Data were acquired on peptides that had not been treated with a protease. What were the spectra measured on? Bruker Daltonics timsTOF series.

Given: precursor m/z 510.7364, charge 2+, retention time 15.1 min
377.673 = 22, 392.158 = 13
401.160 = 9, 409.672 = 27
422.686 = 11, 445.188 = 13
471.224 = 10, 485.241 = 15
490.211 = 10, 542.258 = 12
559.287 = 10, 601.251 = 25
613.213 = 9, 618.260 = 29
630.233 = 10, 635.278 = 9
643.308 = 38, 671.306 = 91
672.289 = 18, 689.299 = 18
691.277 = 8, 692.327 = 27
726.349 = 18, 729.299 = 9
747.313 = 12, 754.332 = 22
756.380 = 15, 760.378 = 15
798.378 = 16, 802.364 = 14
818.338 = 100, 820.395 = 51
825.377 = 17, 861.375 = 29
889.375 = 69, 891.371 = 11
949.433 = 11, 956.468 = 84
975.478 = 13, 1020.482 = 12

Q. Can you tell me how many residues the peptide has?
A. It has 9 residues.

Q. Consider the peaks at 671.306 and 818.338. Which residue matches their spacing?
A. The observed gap, 147.032, agrees with the residue mass of methionine (M) with oxidation, 147.035.

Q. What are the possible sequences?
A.
1. AEQRGEM[Oxidation]AL, probability 0.99

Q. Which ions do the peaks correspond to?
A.
401.160 → b7-NH3^2
409.672 → b7^2
445.188 → b8^2
471.224 → EQRG internal
485.241 → b4
542.258 → b5
643.308 → a6
671.306 → b6
692.327 → y6
754.332 → b7-CH4SO
802.364 → y7-H2O
818.338 → b7
820.395 → y7
825.377 → b8-CH4SO
861.375 → a8
889.375 → b8
949.433 → y8